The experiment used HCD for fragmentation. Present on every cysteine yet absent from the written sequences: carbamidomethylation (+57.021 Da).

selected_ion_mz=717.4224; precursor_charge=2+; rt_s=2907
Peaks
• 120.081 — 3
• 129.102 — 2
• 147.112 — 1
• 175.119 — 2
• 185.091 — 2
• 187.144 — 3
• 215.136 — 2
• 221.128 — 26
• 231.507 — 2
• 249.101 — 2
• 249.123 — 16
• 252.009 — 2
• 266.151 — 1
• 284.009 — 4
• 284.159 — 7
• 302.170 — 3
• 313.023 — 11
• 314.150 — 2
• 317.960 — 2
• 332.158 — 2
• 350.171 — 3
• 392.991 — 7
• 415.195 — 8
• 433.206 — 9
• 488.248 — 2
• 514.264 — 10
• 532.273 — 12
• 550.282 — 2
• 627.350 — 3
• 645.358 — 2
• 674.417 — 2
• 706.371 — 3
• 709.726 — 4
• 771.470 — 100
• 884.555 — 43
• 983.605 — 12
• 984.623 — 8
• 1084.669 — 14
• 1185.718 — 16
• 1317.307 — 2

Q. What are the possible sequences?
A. TFTTVIPATLTIR (firm, 99%)

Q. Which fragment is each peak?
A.
175.119 y1+ +R
674.417 y6+
771.470 y7+ +P
884.555 y8+ +I
1084.669 y10+ +TV
1185.718 y11+ +T
249.123 b2+ +TF
350.171 b3+ +T
550.282 b5+ +TV
332.158 b3-H2O+
433.206 b4-H2O+
532.273 b5-H2O+
645.358 b6-H2O+
221.128 a2+
284.159 internal TTV-H2O
302.170 internal TTV
120.081 imm. F

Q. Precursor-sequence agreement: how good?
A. By calculation the m/z is 717.4218, which means an error of +0.9 ppm.

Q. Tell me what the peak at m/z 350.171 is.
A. The signal at m/z 350.171 corresponds to b3+, namely the first 3 residues (TFT), charge 1+.

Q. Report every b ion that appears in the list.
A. b2, b3 and b5.

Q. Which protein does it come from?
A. Pogo transposable element with ZNF domain (POGZ, Q7Z3K3), residues 226 to 238.